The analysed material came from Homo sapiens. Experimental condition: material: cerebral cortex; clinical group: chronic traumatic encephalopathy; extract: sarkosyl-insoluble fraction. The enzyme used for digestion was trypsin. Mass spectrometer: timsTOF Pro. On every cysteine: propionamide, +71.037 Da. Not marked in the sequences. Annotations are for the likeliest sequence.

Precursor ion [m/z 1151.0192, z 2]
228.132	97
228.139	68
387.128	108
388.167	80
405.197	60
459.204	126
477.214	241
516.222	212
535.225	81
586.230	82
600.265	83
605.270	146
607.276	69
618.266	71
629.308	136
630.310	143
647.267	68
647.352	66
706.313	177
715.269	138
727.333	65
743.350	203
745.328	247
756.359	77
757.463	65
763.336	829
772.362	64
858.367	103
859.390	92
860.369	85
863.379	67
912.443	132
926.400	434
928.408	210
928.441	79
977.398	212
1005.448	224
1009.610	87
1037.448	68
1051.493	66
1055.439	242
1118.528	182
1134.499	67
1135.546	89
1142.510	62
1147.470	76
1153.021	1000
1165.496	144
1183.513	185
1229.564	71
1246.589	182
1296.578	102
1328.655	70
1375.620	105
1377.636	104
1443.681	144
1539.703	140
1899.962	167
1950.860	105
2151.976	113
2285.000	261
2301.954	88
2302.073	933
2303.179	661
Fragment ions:
ion	m/z
y4	477.214
y5 +Q	605.270
y6 +T	706.313
y7 +G	763.336
y8 +Y	926.400
y9 +E	1055.439
y10 +Q	1183.513
y11 +L	1296.578
y12 +F	1443.681
b4	388.167
b5 +Q	516.222
b6 +L	629.308
b7 +N	743.350
b8 +D	858.367
b9 +F	1005.448
b10 +L	1118.528
b11 +Q	1246.589
b12 +E	1375.620
y2-H2O	228.132
y4-H2O	459.204
y7-H2O	745.328
y9-H2O	1037.448
y10-H2O	1165.496
b11-NH3	1229.564
parent-NH3(2+)	1142.510
Candidate sequences:
1. AACAQLNDFLQEYGTQGCQV: 99%
Modified residues: only the fixed ones; Chemical formula: C97H149N27O34S2; Precursor error: +1.6 ppm; Matched intensity: 43%; Bond coverage: 13 of 19; Order taken from the database: A1-A4, G17-V20